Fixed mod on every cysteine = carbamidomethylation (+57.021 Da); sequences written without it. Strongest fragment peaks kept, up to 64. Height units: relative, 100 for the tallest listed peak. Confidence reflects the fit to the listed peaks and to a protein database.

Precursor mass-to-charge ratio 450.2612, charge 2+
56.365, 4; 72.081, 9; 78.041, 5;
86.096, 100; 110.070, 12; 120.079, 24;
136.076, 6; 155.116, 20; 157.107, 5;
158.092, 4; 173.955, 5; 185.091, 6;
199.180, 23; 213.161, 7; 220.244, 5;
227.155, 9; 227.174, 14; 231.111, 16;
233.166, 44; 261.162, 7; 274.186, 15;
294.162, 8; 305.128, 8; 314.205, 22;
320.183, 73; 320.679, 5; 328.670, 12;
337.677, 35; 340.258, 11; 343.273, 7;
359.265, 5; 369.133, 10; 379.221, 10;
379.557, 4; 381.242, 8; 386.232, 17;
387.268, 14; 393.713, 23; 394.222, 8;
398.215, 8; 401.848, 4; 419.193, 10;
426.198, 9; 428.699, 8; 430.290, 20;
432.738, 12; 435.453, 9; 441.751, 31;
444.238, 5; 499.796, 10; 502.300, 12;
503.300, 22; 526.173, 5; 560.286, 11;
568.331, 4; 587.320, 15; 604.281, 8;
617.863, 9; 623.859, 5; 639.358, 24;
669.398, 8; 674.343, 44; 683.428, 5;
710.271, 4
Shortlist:
  LFHDLVR - 0.90
Modified residues: none
Formula: C42H66N12O10
Calculated mass: 898.5025 Da
Precursor mass error: +6.0 ppm
Matched intensity: 45%
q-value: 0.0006
Taxon: Equus caballus
Observed mass: 898.508 Da
Order not shown by the fragments: V6-R7
Peak labels: 274.186: y2 | 387.268: y3 | 502.300: y4 | 639.358: y5 | 320.183: y5++ | 393.713: y6++ | 261.162: b2 | 398.215: b3 | 157.107: y1-H2O | 158.092: y1-NH3 | 233.166: a2 | 441.751: parent-NH3++ | 213.161: internal LV | 72.081: immonium V | 86.096: immonium L/I | 110.070: immonium H | 120.079: immonium F

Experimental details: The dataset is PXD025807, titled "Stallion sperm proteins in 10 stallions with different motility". Source species: Equus caballus. Proteolysis: trypsin. Fragmentation by CID.